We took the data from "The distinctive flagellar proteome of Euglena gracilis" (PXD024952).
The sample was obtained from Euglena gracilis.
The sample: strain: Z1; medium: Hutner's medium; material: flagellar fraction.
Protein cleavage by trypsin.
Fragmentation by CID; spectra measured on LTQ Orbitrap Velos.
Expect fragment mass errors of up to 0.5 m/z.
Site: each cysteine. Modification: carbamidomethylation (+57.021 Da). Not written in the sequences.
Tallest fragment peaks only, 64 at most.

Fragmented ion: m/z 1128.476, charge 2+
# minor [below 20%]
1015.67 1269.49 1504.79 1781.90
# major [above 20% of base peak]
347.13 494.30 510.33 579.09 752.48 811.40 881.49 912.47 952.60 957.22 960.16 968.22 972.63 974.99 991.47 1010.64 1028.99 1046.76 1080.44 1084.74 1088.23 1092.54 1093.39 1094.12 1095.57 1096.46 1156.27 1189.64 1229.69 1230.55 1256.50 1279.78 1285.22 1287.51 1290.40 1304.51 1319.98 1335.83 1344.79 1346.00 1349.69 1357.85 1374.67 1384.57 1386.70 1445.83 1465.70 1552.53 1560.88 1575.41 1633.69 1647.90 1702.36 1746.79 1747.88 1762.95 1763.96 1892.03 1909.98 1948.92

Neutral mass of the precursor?
The value is 2254.937 Da, the product of (m/z − 1.00728) and 2.

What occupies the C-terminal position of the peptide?
K, lysine.

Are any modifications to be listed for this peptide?
Nope.

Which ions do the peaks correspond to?
510.33 → y4
752.48 → y6
881.49 → y7
952.60 → y8
1229.69 → y10
1344.79 → y11
1445.83 → y12
1560.88 → y13
1647.90 → y14
1762.95 → y15
1948.92 → y16
974.99 → y16++
494.30 → b3
811.40 → b6
912.47 → b7
1304.51 → b10
1504.79 → b12
1633.69 → b13
1746.79 → b14
1287.51 → b10-NH3
1230.55 → y10 iso1
1747.88 → b14 iso1
1763.96 → y15 iso1

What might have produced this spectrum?
1) CFWDSDTDNYAEELYISK (0.99)

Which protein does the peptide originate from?
Putative Tctex-1 domain-containing protein 1 (A0A088MHF4), residues 87 to 104.

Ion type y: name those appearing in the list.
y4, y6, y7, y8, y10, y11, y12, y13, y14, y15 and y16.

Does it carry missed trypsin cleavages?
Zero.

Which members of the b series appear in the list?
b3, b6, b7, b10, b12, b13 and b14.